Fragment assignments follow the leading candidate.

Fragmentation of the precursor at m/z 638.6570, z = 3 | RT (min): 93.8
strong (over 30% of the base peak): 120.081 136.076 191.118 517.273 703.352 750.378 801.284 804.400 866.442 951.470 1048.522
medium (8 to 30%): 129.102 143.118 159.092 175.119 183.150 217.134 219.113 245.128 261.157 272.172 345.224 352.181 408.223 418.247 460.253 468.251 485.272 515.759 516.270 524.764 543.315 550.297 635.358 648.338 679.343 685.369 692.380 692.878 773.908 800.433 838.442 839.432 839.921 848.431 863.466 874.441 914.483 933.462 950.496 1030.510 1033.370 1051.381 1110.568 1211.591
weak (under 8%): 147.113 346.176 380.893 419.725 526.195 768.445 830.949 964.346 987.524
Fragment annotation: 175.119 = y(1); 345.224 = y(3); 517.273 = y(4); 703.352 = y(5); 352.181 = y(5)++; 804.400 = y(6); 951.470 = y(7); 1048.522 = y(8); 524.764 = y(8)++; 848.431 = y(13)++; 219.113 = b(2); 866.442 = b(7); 1110.568 = b(9); 933.462 = y(7)-H2O; 1030.510 = y(8)-H2O; 515.759 = y(8)-H2O++; 839.921 = y(13)-NH3++; 685.369 = b(6)-H2O; 191.118 = a(2); 838.442 = a(7); 217.134 = internal PF-CO; 245.128 = internal PF; 346.176 = internal PFT; 485.272 = internal QDKL; 120.081 = imm F; 136.076 = imm Y; 159.092 = imm W
Interpretation: AFQDKLYPFTWD[Carbamidomethyl]AVR
Probability correct: 0.75
Could also be: something else (prob. 0.25)

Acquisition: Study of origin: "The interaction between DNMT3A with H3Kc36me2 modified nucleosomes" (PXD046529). Material from Homo sapiens was analysed. Conditions of this sample: material: recombinant DNMT3A1 (1-427) in complex with H3Kc36me2 nucleosomes; treatment: EDC/sulfo-NHS cross-linking; extract: gel bands above DNMT3A1 1-427, tryptic digest. Digestion protease: trypsin. Note that the instrument was Orbitrap Fusion Lumos.